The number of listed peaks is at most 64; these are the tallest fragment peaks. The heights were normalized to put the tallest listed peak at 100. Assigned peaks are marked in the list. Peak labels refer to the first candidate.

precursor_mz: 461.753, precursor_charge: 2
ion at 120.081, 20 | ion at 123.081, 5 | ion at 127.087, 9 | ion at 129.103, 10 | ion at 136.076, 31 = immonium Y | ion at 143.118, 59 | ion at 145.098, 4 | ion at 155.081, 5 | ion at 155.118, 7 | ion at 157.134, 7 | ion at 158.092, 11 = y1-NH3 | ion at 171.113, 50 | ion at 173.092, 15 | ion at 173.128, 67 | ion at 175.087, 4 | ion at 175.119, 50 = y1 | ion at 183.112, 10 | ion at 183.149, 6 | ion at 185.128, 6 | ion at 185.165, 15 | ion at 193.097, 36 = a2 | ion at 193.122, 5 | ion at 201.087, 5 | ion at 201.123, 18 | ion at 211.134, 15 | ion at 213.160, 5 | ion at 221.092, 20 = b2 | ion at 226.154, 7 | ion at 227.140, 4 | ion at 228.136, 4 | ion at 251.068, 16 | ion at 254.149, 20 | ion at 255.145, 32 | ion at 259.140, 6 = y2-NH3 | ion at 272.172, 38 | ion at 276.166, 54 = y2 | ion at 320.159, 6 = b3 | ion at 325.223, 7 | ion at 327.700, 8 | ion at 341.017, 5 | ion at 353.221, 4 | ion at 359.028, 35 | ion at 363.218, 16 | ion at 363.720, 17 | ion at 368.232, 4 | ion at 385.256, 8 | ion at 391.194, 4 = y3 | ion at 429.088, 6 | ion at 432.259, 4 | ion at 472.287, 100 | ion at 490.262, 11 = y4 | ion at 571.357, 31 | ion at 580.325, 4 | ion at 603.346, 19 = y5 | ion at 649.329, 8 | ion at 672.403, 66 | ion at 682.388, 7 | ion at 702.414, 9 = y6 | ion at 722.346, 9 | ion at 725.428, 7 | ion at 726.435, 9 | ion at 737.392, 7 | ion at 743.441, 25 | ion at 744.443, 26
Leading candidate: GYVIVDTR [99%]
Mods: none; Formula: C41H67N11O13; Monoisotopic mass: 921.4920 Da; Share of listed intensity explained: 23%; Cleavages seen: 6 of 7; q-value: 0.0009

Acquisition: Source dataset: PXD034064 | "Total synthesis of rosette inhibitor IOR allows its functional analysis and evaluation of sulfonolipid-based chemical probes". The proteins were cleaved with trypsin.